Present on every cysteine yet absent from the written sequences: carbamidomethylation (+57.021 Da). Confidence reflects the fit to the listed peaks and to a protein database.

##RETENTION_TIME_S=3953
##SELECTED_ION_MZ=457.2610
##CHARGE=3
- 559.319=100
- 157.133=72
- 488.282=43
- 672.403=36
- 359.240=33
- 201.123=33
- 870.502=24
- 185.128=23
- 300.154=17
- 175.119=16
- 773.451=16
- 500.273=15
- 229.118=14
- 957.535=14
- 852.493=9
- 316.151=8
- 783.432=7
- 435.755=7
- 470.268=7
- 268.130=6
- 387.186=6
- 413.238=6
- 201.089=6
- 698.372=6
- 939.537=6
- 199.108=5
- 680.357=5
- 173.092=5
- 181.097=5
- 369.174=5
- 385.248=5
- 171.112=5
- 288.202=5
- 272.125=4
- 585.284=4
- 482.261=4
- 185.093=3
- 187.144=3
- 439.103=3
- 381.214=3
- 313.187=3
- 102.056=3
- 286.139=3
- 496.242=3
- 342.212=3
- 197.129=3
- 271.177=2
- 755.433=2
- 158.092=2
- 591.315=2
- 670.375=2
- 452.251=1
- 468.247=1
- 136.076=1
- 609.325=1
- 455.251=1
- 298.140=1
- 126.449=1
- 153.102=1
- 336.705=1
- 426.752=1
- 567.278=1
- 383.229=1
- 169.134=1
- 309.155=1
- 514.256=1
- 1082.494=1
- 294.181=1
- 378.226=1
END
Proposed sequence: AIDISPTIAEAIR (confidence 99%)
Elemental formula: C60H104N16O20
Calculated monoisotopic mass: 1368.7613 Da
Mass error: -0.1 ppm
Backbone bonds with an ion: 11 of 12
Labelled peaks:
102.056 E immonium
157.133 a2+
158.092 y1-NH3+
171.112 PT-CO internal
175.119 y1+
181.097 PT-H2O internal
185.093 SP internal
185.128 b2+
199.108 PT internal
201.123 IS internal
229.118 ID internal
268.130 SPT-H2O internal
271.177 y2-NH3+
272.125 AEA internal
286.139 SPT internal
288.202 y2+
298.140 DIS-H2O internal
300.154 b3+
316.151 DIS internal
336.705 y6++
342.212 y3-NH3+
359.240 y3+
378.226 y7-H2O++
383.229 PTIA internal
413.238 b4+
426.752 y8-H2O++
435.755 y8++
470.268 y4-H2O+
482.261 b5-H2O+
488.282 y4+
500.273 b5+
559.319 y5+
670.375 a7+
672.403 y6+
680.357 b7-H2O+
698.372 b7+
755.433 y7-H2O+
773.451 y7+
852.493 y8-H2O+
870.502 y8+
957.535 y9+

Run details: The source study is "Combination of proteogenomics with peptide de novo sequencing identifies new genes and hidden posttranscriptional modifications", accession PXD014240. organism=Sordaria macrospora. Sample details: strain: R19027 (wild type); genotype: wild type; genome: PRJNA391581; material: mycelium; time: 7 days; medium: BMM liquid medium; method: trypsin digestion, pH 8. Proteins were proteolysed with trypsin.